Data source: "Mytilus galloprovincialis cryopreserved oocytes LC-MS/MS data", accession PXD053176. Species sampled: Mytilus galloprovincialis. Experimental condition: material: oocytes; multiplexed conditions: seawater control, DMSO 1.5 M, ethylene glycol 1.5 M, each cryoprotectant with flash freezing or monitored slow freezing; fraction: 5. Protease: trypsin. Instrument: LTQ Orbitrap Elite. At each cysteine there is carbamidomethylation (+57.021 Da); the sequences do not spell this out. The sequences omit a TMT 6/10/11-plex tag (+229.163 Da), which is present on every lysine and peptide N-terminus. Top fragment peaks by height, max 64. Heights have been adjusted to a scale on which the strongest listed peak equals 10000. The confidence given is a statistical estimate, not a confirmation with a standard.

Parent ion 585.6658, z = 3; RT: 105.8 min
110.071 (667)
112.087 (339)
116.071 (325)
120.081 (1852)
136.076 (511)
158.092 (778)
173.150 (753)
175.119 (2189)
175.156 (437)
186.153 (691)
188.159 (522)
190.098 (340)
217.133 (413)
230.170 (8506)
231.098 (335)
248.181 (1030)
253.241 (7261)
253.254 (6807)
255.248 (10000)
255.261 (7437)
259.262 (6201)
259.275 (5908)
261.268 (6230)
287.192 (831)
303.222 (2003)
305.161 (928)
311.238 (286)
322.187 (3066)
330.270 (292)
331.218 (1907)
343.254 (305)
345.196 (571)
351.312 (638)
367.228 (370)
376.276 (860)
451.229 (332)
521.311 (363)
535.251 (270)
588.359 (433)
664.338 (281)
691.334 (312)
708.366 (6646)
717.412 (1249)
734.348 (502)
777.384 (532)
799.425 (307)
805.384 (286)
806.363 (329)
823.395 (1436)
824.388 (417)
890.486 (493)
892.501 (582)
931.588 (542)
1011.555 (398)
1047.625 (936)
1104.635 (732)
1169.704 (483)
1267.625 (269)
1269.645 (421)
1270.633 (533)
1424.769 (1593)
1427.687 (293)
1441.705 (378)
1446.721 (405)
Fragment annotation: y(1) +R = 175.119; y(2) +F = 322.187; y(3) +E = 451.229; y(6) +GVT = 708.366; y(7) +N[Deamidated] = 823.395; y(10) +PFK = 1424.769; b(1) +T = 331.218; b(5) = 1047.625; b(6) +G = 1104.635; b(9)²⁺ +VTE = 717.412; y(1)-NH3 = 158.092; y(2)-NH3 = 305.161; y(4)-NH3 = 535.251; y(6)-NH3 = 691.334; y(7)-H2O = 805.384; y(7)-NH3 = 806.363; a(1) = 303.222; imm. R-NH3 = 112.087; imm. F = 120.081; whole tag = 230.170
Top hit: TPFKN[Deamidated]GVTEFR
Assignment confidence: 99%
Modifications: deamidation on N5
Calculated monoisotopic mass: 1753.9769 Da
Precursor error: -0.7 ppm
Measured neutral mass: 1753.976 Da
Order taken from the database: P2-K4, V7-T8